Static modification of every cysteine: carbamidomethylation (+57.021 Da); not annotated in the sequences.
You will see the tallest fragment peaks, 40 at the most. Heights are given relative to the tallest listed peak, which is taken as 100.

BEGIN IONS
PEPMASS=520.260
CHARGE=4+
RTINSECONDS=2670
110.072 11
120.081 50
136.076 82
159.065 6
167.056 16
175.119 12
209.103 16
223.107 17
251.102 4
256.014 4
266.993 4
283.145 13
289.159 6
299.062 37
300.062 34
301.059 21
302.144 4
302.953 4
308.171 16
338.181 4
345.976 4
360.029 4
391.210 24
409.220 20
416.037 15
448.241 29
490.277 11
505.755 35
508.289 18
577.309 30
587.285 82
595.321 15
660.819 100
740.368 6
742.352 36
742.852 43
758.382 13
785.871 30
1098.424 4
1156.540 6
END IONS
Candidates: {"HAVTVSYFYDSTRNVYR": "firm"}
Mods: none; Calculated mass: 2077.0017 Da; Explained intensity: 81%; Bond coverage: 11 of 16; Taxon: Homo sapiens; Residues whose order the peaks leave open: H1-A2, S11-V15
Fragment assignments:
110.072	imm. H
120.081	imm. F
136.076	imm. Y
175.119	y1
209.103	b2
223.107	int SY-CO
251.102	int SY
289.159	b6-H2O 2+
308.171	b3
338.181	y2
391.210	b4-H2O
409.220	b4
448.241	y7 2+
490.277	b5-H2O
505.755	y8 2+
508.289	b5
577.309	b6-H2O
587.285	y9 2+
595.321	b6
660.819	y10 2+
740.368	b7-H2O
742.352	y11 2+
742.852	y11 2+ isotope
758.382	b7
785.871	y12 2+
1156.540	y9-NH3

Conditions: The material is from Homo sapiens. Proteolytic enzyme: trypsin. Fragmentation method: HCD.